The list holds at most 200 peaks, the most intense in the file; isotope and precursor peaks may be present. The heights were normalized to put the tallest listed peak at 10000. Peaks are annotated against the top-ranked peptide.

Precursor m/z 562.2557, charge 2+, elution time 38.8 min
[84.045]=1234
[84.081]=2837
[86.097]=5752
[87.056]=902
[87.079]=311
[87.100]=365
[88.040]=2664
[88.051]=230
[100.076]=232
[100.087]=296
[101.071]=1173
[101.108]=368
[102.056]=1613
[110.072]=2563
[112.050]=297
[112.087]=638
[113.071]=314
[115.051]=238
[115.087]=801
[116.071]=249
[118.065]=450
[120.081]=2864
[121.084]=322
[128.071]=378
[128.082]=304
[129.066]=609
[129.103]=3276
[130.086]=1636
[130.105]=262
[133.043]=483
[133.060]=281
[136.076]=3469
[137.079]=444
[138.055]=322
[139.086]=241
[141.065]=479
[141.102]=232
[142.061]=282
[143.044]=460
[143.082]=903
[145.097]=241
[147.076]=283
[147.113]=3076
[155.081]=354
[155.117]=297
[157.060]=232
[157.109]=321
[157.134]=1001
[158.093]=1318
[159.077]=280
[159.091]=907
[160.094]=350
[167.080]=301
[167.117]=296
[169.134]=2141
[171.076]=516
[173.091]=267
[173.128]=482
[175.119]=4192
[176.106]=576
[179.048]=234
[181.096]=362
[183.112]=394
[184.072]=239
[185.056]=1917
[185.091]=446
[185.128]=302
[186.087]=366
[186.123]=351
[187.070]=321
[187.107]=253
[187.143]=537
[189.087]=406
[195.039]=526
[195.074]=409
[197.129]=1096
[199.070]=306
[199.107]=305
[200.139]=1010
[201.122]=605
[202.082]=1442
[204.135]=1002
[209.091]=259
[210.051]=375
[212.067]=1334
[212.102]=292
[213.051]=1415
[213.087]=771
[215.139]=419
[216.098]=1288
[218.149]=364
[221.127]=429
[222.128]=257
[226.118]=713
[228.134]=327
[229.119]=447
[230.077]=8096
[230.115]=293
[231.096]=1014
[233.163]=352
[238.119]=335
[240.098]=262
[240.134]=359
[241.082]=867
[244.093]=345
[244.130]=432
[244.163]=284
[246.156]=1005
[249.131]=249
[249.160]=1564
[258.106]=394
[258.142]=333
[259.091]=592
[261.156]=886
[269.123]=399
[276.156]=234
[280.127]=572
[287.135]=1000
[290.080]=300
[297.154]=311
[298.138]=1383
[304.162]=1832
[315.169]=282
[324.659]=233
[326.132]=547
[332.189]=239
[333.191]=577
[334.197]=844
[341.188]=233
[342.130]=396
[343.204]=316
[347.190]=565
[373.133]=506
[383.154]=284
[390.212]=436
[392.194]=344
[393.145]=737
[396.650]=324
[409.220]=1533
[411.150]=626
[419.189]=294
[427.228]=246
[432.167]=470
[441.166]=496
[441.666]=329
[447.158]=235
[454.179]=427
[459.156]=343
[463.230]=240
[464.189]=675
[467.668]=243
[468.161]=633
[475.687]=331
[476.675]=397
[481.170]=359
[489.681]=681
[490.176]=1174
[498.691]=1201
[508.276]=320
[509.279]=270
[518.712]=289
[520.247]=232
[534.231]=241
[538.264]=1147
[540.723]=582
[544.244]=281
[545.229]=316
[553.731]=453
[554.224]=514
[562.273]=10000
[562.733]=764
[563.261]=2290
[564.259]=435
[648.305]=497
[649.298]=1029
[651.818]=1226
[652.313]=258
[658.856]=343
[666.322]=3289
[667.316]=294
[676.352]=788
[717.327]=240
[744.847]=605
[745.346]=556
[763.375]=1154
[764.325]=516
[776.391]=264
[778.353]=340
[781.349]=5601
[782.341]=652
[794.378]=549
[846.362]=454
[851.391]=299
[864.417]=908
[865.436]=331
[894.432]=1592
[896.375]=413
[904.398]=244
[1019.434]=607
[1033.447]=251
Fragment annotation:
imm. E-H2O: 84.045
imm. L/I: 86.097
imm. N: 87.056
imm. L/I M+1: 87.100
a1: 88.040
imm. Q: 101.071
imm. E: 102.056
imm. R-NH3: 112.087
imm. Y: 136.076
imm. Y M+1: 137.079
y1-H2O: 157.109
y1-NH3: 158.093
y1: 175.119
a2: 202.082
b2-H2O: 212.067
b2-NH3: 213.051
b2: 230.077
y2: 246.156
a3: 315.169
y5-H2O²⁺: 324.659
b3-NH3: 326.132
internal-DQE: 373.133
y3-NH3: 392.194
y3: 409.220
b4-NH3: 441.166
y4: 538.264
y5-H2O: 648.305
y5-NH3: 649.298
y5: 666.322
y6-NH3: 764.325
y6: 781.349
y7: 894.432
Likeliest peptide: DNIDQEYAR
ID confidence: 99%
Formula: C46H70N14O19; Calculated monoisotopic mass: 1122.4942 Da; Error: +2.4 ppm; Share of listed intensity explained: 34%; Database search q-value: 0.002; Source protein: TWiK family of potassium channels protein 18 (twk-18, Q18120); Organism: Caenorhabditis elegans; Observed mass: 1122.497 Da; Order not fixed by the main ion series: D1-N2

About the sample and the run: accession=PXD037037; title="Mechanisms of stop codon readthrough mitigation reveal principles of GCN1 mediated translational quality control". Species listed for the study: Caenorhabditis elegans and Homo sapiens. Proteins were digested with trypsin. Run on Q Exactive HF, fragmented with HCD.